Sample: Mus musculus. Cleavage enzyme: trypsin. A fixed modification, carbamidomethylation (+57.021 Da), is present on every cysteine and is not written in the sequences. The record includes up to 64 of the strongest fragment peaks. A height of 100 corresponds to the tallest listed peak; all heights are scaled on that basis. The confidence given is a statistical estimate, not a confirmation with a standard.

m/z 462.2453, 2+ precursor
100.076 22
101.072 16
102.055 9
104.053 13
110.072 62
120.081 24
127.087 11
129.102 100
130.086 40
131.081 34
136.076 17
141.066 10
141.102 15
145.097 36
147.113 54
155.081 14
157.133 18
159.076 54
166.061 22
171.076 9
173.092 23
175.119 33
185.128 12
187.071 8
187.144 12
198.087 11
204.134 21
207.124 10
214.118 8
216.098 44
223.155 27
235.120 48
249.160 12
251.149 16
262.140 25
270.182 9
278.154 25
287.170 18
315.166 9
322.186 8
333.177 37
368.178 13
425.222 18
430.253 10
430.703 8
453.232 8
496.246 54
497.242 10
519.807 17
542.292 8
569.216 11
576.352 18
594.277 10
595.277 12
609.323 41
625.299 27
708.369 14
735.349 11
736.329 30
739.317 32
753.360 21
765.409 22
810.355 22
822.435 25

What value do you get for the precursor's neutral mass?
The value is 922.476 Da, the product of (m/z − 1.00728) and 2.

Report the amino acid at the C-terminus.
K = lysine.

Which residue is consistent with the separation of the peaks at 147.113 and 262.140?
That is a gap of 115.027, so it matches aspartate (D) (residue mass 115.027).

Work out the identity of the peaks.
129.102 y1-H2O, 159.076 b2, 147.113 y1, 216.098 b3, 609.323 y5, 130.086 y1-NH3, 333.177 y3, 131.081 a2, 822.435 y8, 262.140 y2, 765.409 y7, 287.170 a4, 136.076 Imm-Y, 198.087 b3-H2O, 141.066 b2-H2O, 270.182 internal GVL, 315.166 b4, 214.118 internal GGV

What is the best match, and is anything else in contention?
TGGVLYADK (99%)